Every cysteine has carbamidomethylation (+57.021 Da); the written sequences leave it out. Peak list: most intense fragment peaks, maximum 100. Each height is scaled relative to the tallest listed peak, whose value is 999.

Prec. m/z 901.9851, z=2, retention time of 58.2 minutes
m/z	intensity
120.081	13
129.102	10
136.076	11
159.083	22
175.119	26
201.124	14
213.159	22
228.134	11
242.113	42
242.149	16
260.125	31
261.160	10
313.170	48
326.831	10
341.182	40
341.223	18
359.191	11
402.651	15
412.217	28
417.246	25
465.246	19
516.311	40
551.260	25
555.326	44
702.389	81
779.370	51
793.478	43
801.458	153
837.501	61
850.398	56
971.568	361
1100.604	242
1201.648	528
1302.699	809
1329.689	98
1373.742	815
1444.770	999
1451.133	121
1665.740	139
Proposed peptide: SATVAATTEAVVWVLER [99%]
Modified residues: none | Chemical formula: C80H131N21O26 | Theoretical neutral mass: 1801.9574 Da | Mass error: -1.0 ppm | Bonds covered: 12 of 16 | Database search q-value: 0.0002 | Source protein: cGMP-dependent protein kinase (PPAR00522_LOCUS3358, A0A7S0USJ8) | Location: 148-164
Fragment ions: {"y13": 1444.770, "y12": 1373.742, "y11": 1302.699, "y10": 1201.648, "y8": 971.568, "y9": 1100.604, "y6": 801.458, "y5": 702.389, "b3-18": 242.113, "b4-18": 341.182, "y4": 516.311, "b3": 260.125, "b5-18": 412.217, "y1": 175.119, "y3": 417.246, "int(VL)": 213.159, "int(VAA)": 242.149, "int(TV)": 201.124, "b4": 359.191}

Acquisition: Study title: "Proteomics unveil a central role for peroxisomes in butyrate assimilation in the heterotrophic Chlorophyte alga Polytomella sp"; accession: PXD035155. The sample originates from Polytomella sp. SAG 198.80. Sample conditions: strain: SAG 198.80; material: cells; medium: HAP medium with acetate (1 gC/L); time: exponential growth phase. Enzyme used for proteolysis: trypsin. The experiment used Q Exactive HF as its mass spectrometer.